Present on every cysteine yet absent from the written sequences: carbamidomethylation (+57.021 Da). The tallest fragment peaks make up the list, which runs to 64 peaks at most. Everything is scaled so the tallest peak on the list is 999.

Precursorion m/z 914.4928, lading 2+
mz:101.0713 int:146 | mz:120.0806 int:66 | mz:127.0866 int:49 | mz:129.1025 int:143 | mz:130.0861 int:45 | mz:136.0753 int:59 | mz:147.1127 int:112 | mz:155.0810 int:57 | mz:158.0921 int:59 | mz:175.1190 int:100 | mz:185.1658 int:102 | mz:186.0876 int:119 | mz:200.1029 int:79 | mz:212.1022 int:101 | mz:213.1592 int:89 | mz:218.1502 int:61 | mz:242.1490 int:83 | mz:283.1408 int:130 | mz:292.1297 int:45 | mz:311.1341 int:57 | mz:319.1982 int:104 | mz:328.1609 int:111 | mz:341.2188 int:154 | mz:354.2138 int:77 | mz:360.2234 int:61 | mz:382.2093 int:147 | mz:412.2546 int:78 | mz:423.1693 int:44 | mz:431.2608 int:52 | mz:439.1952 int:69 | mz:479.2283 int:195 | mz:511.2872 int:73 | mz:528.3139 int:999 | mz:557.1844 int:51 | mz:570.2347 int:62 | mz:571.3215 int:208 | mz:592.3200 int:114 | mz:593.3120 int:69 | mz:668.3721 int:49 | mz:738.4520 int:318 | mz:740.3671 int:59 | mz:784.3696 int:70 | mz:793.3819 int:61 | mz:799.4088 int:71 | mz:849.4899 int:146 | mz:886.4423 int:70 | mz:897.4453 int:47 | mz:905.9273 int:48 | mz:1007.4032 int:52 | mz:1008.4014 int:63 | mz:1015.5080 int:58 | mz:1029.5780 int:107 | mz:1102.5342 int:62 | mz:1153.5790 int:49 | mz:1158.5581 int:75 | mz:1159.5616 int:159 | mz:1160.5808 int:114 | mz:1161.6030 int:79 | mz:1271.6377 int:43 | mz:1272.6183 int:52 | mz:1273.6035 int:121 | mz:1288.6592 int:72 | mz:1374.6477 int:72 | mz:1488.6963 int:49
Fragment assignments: imm(Q) = 101.0713; y1-H2O = 129.1025; y1-NH3 = 130.0861; imm(Y) = 136.0753; y1 = 147.1127; AN-CO internal = 158.0921; a2 = 185.1658; AN internal = 186.0876; QA internal = 200.1029; b2 = 213.1592; LQ internal = 242.1490; PAN internal = 283.1408; YQ internal = 292.1297; QAQ internal = 328.1609; b3 = 341.2188; y3 = 360.2234; PANV internal = 382.2093; b4 = 412.2546; QMY internal = 423.1693; y4 = 431.2608; y5-NH3 = 511.2872; y5 = 528.3139; b6 = 668.3721; y7 = 738.4520; b7 = 799.4088; y8-NH3 = 849.4899; y9 = 1029.5780; y11-NH3 = 1271.6377; y11 = 1288.6592
Suggested sequence: VLQAQQMYQPIPANVK
Chance of being right: 0.99
Calculated mass: 1826.9713 Da | Precursor mass error: -0.1 ppm | Share of listed intensity explained: 57% | Cleavages seen: 11 of 15 | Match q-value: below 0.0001 | Protein match: C2 domain-containing protein (DPMN_051086, A0A9D4CID8) | Neutral mass: 1826.971 Da

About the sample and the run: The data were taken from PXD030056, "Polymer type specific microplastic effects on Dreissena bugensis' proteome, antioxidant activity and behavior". Sample origin: Dreissena rostriformis bugensis. Experimental condition: material: digestive gland. Cleavage enzyme: trypsin. The spectra were recorded on Q Exactive HF-X.